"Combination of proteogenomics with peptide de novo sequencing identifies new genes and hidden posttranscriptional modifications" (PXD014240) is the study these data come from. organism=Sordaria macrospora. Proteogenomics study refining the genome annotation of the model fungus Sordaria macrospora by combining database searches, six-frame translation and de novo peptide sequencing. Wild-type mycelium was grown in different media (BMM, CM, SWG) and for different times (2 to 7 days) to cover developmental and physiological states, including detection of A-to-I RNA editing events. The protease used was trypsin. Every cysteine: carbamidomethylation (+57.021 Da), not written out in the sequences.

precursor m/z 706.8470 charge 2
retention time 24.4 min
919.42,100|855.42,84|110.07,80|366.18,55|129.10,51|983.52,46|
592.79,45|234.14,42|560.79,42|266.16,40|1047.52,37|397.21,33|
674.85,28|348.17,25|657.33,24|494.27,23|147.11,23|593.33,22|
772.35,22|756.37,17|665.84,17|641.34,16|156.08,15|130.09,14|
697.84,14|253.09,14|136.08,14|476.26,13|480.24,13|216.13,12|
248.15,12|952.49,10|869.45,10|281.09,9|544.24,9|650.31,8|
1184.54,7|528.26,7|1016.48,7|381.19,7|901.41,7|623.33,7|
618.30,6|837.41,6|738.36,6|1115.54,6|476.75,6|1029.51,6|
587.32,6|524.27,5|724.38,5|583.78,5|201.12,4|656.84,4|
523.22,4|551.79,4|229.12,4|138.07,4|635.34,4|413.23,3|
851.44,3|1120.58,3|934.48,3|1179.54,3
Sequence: LDHKFDLM[+15.9949]YSK 0.99
Modified residues: oxidation on M8 | Formula: C64H97N15O19S | Theoretical neutral mass: 1411.6806 Da | Precursor error: -0.8 ppm | Explained intensity: 91% | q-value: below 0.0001 | Protein: Tubulin alpha chain (SMACR_04628, A0A8S9A4Y9) | Location: 397-407
What each peak is: {"110.07": "imm H", "129.10": "y1-H2O", "130.09": "y1-NH3", "136.08": "imm Y", "147.11": "y1", "201.12": "a2", "216.13": "y2-H2O", "229.12": "b2", "234.14": "y2", "253.09": "int DH", "266.16": "int HK", "348.17": "b3-H2O", "366.18": "b3", "381.19": "int DHK", "397.21": "y3", "413.23": "int HKF", "476.26": "b4-H2O", "480.24": "y4-CH4SO", "494.27": "b4", "523.22": "int FDLM[+15.9949]", "524.27": "y8²⁺", "528.26": "int DHKF", "544.24": "y4", "560.79": "y9-CH4SO²⁺", "583.78": "y9-H2O²⁺", "592.79": "y9²⁺", "593.33": "y5-CH4SO", "618.30": "y10-CH4SO²⁺", "623.33": "b5-H2O", "641.34": "b5", "650.31": "y10²⁺", "657.33": "y5", "674.85": "precursor-CH4SO²⁺", "697.84": "precursor-H2O²⁺", "738.36": "b6-H2O", "756.37": "b6", "772.35": "y6", "851.44": "b7-H2O", "855.42": "y7-CH4SO", "869.45": "b7", "901.41": "y7-H2O", "919.42": "y7", "952.49": "b8-CH4SO", "983.52": "y8-CH4SO", "1016.48": "b8", "1029.51": "y8-H2O", "1047.52": "y8", "1120.58": "y9-CH4SO", "1179.54": "b9"}